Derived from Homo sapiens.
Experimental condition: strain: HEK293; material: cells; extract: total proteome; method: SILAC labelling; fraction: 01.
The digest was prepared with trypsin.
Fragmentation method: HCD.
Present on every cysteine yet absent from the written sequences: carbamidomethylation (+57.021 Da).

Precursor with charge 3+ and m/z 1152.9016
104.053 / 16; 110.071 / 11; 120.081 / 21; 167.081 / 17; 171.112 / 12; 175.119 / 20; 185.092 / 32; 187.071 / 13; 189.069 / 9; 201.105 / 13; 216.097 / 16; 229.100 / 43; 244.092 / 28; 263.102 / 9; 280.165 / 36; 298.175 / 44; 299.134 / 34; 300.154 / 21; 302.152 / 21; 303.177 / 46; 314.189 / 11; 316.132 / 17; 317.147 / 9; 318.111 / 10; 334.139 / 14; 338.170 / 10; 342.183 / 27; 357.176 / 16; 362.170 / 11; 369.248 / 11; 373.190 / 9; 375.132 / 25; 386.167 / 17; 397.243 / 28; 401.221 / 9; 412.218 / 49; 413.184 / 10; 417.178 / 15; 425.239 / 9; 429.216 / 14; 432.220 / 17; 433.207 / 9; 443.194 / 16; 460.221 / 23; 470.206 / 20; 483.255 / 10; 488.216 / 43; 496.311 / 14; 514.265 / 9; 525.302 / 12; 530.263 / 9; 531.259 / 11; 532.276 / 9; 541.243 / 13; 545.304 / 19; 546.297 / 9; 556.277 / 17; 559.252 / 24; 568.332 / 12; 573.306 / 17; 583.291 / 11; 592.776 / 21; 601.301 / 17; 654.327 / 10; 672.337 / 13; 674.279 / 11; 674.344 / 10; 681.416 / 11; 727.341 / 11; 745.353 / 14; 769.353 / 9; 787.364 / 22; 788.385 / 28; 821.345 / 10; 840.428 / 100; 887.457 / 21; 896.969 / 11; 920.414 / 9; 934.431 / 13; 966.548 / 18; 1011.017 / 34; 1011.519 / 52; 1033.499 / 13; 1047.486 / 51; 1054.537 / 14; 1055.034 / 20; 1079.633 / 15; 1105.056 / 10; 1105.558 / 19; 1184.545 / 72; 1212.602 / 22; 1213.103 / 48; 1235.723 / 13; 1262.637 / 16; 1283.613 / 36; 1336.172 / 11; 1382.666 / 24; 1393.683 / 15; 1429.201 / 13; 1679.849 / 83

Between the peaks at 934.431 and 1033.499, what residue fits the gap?
They sit 99.068 apart, and that matches valine (V) (residue mass 99.068).

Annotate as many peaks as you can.
* 175.119 = y1
* 303.177 = y2
* 432.220 = y3
* 545.304 = y4
* 674.344 = y5
* 788.385 = y6
* 887.457 = y7
* 1047.486 = y8
* 1184.545 = y9
* 592.776 = y9++
* 1283.613 = y10
* 1679.849 = y14
* 840.428 = y14++
* 896.969 = y15++
* 1011.017 = y17++
* 1054.537 = y18++
* 1105.056 = y19++
* 1212.602 = y21++
* 171.112 = b2
* 300.154 = b3
* 357.176 = b4
* 488.216 = b5
* 601.301 = b6
* 672.337 = b7
* 787.364 = b8
* 934.431 = b9
* 1033.499 = b10
* 470.206 = b5-H2O
* 583.291 = b6-H2O
* 654.327 = b7-H2O
* 769.353 = b8-H2O
* 460.221 = a5
* 573.306 = a6
* 167.081 = int SP-H2O
* 185.092 = int SP
* 187.071 = int GE
* 189.069 = int GM
* 201.105 = int PM-CO
* 216.097 = int SQ
* 229.100 = int PM
* 244.092 = int NE
* 263.102 = int DF
* 280.165 = int IPS-H2O
* 298.175 = int IPS
* 299.134 = int SQT-H2O
* 302.152 = int GML
* 316.132 = int SPM
* 317.147 = int SQT
* 318.111 = int EGM
* 334.139 = int ADF
* 342.183 = int PMI
* 362.170 = int DFV
* 373.190 = int GMLA
* 375.132 = int GEGM
* 397.243 = int PSIV
* 417.178 = int TSPM
* 429.216 = int SPMI
* 433.207 = int ADFV
* 496.311 = int PSIVV
* 104.053 = immonium M
* 110.071 = immonium H
* 120.081 = immonium F
* 1011.519 = y17++ isotope
* 1055.034 = y18++ isotope
* 1105.558 = y19++ isotope
* 1213.103 = y21++ isotope

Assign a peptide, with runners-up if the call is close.
IGEGMLADFVSQTSPMIPSIVVHCVNEIEQR
Certainty: 99%